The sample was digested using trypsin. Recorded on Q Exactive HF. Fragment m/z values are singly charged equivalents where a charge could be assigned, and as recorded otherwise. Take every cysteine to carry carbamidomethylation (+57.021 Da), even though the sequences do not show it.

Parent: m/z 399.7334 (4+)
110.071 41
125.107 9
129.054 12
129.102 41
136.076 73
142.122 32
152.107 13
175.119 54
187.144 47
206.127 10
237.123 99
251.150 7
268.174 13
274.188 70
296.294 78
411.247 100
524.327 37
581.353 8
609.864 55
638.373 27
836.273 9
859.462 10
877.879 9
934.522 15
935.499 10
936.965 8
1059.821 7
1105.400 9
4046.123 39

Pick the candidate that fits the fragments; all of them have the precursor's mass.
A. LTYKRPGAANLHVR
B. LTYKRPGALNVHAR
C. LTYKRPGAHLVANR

A, sequence LTYKRPGAANLHVR.

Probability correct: 99%
Annotated peaks: 175.119 y1 +R; 274.188 y2 +V; 411.247 y3 +H; 206.127 y3++; 524.327 y4 +L; 638.373 y5 +N; 934.522 y9; 609.864 y11++ +KR; 187.144 a2; 251.150 internal LH; 110.071 imm(H); 136.076 imm(Y)